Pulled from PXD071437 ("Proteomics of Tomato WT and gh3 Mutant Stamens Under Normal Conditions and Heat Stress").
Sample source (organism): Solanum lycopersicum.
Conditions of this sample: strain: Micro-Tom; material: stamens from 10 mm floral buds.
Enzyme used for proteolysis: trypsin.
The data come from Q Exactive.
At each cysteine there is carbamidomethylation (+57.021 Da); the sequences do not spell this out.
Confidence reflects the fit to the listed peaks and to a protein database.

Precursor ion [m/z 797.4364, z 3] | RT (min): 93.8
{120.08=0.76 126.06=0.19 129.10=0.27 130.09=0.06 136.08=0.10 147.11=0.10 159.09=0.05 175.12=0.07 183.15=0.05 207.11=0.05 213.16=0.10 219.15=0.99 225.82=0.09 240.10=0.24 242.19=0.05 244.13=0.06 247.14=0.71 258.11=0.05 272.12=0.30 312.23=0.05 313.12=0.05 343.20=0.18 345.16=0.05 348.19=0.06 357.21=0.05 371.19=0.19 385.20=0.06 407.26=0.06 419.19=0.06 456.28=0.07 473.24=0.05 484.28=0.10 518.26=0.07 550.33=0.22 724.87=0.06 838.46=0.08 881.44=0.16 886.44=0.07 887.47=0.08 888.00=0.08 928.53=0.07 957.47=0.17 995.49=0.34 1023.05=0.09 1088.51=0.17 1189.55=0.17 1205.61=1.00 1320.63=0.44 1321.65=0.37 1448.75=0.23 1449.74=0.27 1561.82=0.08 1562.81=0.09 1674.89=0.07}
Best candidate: VFVGDVVLLKDPINSEDYLVR, confident
Mods: none; Chemical formula: C110H176N26O33; Calculated mass: 2389.2893 Da; Precursor mass error: -0.8 ppm; Matched intensity: 63%; Backbone bonds with an ion: 11 of 20; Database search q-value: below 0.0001; Precursor neutral mass: 2389.287 Da; Residues whose order the peaks leave open: V1-F2, G4-D5, K10-D11, P12-I13, S15-D17, Y18-V20
Peak assignments: 175.12 (y1); 550.33 (y4); 881.44 (y7); 995.49 (y8); 1205.61 (y10); 1448.75 (y12); 724.87 (y12^2+); 1561.82 (y13); 1674.89 (y14); 1023.05 (y18^2+); 247.14 (b2); 518.26 (b5); 219.15 (a2); 213.16 (int(VL)); 242.19 (int(LK)); 244.13 (int(KD)); 272.12 (int(VGD)); 312.23 (int(VVL)); 357.21 (int(LKD)); 371.19 (int(VGDV)); 419.19 (int(FVGD)); 120.08 (immonium F); 136.08 (immonium Y); 1449.74 (y12 isotope)